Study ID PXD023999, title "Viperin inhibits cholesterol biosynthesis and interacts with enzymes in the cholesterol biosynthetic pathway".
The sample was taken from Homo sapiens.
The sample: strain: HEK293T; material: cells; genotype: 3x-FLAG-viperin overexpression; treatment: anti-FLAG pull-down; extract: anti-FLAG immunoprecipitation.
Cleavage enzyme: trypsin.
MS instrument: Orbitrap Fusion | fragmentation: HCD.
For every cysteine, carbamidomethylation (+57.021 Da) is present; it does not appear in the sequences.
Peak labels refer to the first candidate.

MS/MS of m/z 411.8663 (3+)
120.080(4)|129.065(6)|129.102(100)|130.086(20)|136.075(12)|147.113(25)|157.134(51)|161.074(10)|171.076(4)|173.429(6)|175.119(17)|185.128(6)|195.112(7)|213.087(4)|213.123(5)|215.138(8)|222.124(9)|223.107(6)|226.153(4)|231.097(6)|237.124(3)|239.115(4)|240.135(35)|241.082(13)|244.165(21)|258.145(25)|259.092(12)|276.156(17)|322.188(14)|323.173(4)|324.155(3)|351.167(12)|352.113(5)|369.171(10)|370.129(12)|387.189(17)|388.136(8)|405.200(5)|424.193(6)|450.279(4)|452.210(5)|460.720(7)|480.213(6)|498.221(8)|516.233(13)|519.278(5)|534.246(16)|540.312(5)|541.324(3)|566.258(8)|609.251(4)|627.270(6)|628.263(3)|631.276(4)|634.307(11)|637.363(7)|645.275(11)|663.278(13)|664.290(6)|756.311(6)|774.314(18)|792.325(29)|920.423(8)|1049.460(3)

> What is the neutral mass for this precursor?
1232.577 Da, found by subtracting 1.00728 from the m/z and multiplying the difference by 3.

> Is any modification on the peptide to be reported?
Nope.

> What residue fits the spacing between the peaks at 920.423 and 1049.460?
Subtraction gives 129.037, which matches the residue mass of glutamate (E) (129.043).

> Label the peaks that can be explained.
129.102 -> y1-H2O, 157.134 -> a2, 792.325 -> y6, 258.145 -> y2-H2O, 147.113 -> y1, 130.086 -> y1-NH3, 774.314 -> y6-H2O, 387.189 -> y3-H2O, 276.156 -> y2, 534.246 -> y4, 663.278 -> y5, 516.233 -> y4-H2O, 645.275 -> y5-H2O, 388.136 -> int. EEE, 920.423 -> y7, 460.720 -> y7^2, 185.128 -> b2, 405.200 -> y3, 452.210 -> y7-NH3^2, 213.123 -> b4-NH3^2, 1049.460 -> y8

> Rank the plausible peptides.
ALEKEEEEEK 99%

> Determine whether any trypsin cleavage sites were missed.
1 (after K4).

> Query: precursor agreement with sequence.
Calculated m/z 411.8664 implies an error of -0.1 ppm.

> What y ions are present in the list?
y1, y2, y3, y4, y5, y6, y7 and y8.

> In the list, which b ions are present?
b2.